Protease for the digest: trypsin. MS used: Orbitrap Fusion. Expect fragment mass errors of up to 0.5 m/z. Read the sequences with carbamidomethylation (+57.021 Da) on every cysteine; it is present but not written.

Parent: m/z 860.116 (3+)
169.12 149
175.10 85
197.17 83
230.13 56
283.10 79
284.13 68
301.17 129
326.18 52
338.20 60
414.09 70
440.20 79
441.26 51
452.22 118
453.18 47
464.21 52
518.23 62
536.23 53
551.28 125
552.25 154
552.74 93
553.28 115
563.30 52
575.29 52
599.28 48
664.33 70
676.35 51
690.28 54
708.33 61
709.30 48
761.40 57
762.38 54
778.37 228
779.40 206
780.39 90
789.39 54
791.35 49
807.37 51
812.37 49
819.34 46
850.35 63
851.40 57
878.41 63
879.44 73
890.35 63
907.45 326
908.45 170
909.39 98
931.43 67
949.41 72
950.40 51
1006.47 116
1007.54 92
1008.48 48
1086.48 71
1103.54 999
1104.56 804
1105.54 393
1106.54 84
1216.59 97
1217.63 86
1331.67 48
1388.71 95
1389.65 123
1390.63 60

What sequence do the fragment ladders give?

The precursor at m/z 860.116 with charge 3+ has a neutral mass of 2577.326 Da.

y ladder from the C-terminus, baseline water + proton = 19.018:
y1 175.10: +156.08 = R
y2 338.20: +163.10 = Y
y3 452.22: +114.02 = N
y4 551.28: +99.06 = V
y5 664.33: +113.05 = L/I
y6 778.37: +114.04 = N
y7 907.45: +129.08 = E
y8 1006.47: +99.02 = V
y9 1103.54: +97.07 = P
y10 1216.59: +113.05 = L/I
y11 1331.67: +115.08 = D
y12 1388.71: +57.04 = G
Step from the last y ion to MH+: 1189.62 = a gap, left open

b ions read from the N-terminal end; the starting point is a proton (1.007):
b ion 563.30: +562.29 = a gap, left open
b ion 676.35: +113.05 = L/I
b ion 807.37: +131.02 = M
b ion 878.41: +71.04 = A
b ion 949.41: +71.00 = A

Between the cleavages of b 949.41 and y 1388.71, by the precursor mass: 241.22 = perhaps K/Q + L/I (order unknown)

What the steps support is [562.29 Da]LMAA[241.22 Da]GDLPVENLVNYR; they leave the rest open. Leu and Ile weigh the same, so both are written L.

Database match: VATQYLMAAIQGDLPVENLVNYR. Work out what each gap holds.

VATQY weighs 562.275, for the gap of 562.29.
IQ weighs 241.143, for the gap of 241.22.
Whole peptide: calculated 2577.326 Da, measured 2577.326.

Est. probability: 99%
Ion assignments: y1 = 175.10 | y2 = 338.20 | y3 = 452.22 | y3 isotope = 453.18 | y4 = 551.28 | y9 2+ = 552.25 | b5 = 563.30 | y5 = 664.33 | b6 = 676.35 | y6-NH3 = 761.40 | y6 = 778.37 | b7-H2O = 789.39 | b7 = 807.37 | b8 = 878.41 | y7-NH3 = 890.35 | y7 = 907.45 | y7 isotope = 908.45 | b9-H2O = 931.43 | b9 = 949.41 | b9 isotope = 950.40 | y8 = 1006.47 | y8 isotope = 1007.54 | y9-NH3 = 1086.48 | y9 = 1103.54 | y9 isotope = 1104.56 | y10 = 1216.59 | y10 isotope = 1217.63 | y11 = 1331.67 | y12 = 1388.71